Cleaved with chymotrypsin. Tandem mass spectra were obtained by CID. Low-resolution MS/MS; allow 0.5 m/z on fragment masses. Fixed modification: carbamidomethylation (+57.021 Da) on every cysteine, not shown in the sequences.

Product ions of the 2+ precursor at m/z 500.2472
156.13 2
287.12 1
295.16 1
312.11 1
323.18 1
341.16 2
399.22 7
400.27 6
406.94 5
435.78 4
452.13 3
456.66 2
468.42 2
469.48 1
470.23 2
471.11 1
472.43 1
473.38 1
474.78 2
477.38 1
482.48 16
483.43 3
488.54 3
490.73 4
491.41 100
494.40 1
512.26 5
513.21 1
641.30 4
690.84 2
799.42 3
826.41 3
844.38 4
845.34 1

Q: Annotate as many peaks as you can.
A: y1 +H 156.13, y3 +SR 399.22, y4 +I 512.26, y5 +E 641.30, y7 +GT 799.42, y8++ +A 435.78, b8 844.38, b4-H2O 341.16, b5-H2O 470.23, b8-H2O 826.41, prec-H2O++ 491.41, y4 M+1 513.21, b8 M+1 845.34

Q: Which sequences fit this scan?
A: EAGTEISRH (99%)